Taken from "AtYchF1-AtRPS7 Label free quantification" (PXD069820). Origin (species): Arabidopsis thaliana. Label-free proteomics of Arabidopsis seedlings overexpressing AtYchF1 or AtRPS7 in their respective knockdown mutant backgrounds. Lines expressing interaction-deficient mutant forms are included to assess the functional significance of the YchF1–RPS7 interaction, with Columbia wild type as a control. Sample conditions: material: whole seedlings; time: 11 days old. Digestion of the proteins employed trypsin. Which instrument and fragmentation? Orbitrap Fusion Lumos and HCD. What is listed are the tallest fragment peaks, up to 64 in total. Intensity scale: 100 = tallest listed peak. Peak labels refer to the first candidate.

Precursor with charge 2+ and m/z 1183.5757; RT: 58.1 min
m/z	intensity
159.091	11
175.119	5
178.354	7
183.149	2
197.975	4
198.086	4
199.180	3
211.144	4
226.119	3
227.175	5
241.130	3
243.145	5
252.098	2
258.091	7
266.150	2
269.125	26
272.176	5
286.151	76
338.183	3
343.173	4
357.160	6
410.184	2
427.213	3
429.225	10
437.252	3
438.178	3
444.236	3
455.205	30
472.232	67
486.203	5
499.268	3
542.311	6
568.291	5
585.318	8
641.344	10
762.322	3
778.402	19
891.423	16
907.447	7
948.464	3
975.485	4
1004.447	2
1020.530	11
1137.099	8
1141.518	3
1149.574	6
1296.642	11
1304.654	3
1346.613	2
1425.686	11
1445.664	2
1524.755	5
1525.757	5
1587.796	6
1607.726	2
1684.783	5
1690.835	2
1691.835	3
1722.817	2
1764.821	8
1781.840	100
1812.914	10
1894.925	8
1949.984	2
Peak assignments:
mz,ion
175.119,y1
338.183,y2
437.252,y3
641.344,y5
778.402,y6
907.447,y7
1020.530,y8
1149.574,y9
1296.642,y10
1425.686,y11
1524.755,y12
1684.783,y13
1781.840,y14
891.423,y14²⁺
1894.925,y15
286.151,b2
472.232,b3
585.318,b4
1346.613,b10
269.125,b2-NH3
455.205,b3-NH3
568.291,b4-NH3
1764.821,b14-H2O
444.236,a3
183.149,internal IP-CO
211.144,internal IP
258.091,internal PC[+57.0215]
357.160,internal PC[+57.0215]V
486.203,internal PC[+57.0215]VE
159.091,W immonium
1525.757,y12 13C
Putative IDs:
1. [+43.0058]-NKWIPC[+57.0215]VEFELEHGFVYR - toss-up, 50%
2. NK[+43.0058]WIPC[+57.0215]VEFELEHGFVYR - long shot, 35%
The fragments leave the site open.